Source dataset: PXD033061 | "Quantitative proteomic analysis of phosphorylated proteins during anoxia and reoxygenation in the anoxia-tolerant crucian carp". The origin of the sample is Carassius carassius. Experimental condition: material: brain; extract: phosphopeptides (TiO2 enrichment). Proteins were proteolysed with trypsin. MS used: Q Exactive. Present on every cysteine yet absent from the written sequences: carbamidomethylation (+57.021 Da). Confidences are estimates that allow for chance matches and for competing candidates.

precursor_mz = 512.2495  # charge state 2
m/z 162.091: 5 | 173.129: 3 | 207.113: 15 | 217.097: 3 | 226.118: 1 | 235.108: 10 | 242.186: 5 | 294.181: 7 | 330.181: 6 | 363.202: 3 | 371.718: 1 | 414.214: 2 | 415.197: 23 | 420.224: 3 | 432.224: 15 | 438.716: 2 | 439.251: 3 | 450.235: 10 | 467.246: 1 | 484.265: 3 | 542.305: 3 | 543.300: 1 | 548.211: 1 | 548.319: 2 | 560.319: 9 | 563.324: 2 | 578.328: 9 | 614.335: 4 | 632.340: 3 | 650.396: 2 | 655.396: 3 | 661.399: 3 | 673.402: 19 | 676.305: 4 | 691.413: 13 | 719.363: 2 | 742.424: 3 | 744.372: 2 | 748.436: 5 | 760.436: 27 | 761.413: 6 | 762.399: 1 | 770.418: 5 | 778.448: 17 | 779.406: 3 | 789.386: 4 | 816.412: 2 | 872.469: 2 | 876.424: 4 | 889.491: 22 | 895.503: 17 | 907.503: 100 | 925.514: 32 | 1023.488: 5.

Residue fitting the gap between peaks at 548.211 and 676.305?
The gap amounts to 128.094; the matching residue is lysine (K) at residue mass 128.095.

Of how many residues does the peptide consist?
A total of 8 residues.

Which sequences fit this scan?
FSLKSS(ph)FK, very likely, 90%; or FSLKS(ph)SFK, long shot, 5%
Localization is not certain.

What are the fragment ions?
207.113 [a2+], 217.097 [b2-H2O+], 235.108 [b2+], 294.181 [y2+], 330.181 [b3-H2O+], 363.202 [y3-H3PO4+], 438.716 [y7++], 450.235 [y4-H3PO4+], 548.211 [y4+], 563.324 [b5+], 578.328 [y5-H3PO4+], 632.340 [b6-H3PO4+], 676.305 [y5+], 691.413 [y6-H3PO4+], 778.448 [y7-H3PO4+], 779.406 [b7-H3PO4+], 789.386 [y6+], 876.424 [y7+], 1023.488 [prec+]

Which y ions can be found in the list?
y2, y4, y5, y6 and y7.